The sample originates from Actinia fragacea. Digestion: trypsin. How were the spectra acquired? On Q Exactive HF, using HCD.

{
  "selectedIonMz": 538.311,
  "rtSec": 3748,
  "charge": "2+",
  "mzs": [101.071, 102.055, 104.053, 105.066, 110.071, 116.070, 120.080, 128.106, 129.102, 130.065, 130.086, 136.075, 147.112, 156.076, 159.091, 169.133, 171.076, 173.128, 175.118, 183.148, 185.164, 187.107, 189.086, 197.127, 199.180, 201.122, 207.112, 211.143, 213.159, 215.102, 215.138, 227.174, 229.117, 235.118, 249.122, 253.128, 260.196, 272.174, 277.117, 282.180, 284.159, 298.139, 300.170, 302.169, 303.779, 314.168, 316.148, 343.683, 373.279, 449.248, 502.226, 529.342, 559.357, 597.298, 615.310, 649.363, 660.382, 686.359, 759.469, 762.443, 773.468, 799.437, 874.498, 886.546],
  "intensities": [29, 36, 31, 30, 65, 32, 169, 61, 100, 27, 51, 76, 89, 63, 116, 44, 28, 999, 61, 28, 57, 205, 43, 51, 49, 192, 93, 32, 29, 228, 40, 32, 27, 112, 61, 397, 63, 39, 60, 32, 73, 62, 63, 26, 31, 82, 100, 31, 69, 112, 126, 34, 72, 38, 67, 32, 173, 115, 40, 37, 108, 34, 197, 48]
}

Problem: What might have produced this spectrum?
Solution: DVVISIPVPH (very high, 99%)

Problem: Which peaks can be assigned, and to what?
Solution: y1 (156.076); y2 (253.128); y4 (449.248); y6 (649.363); y7 (762.443); b2 (215.102); b3 (314.168); y2-H2O (235.118); a2 (187.107); imm H (110.071)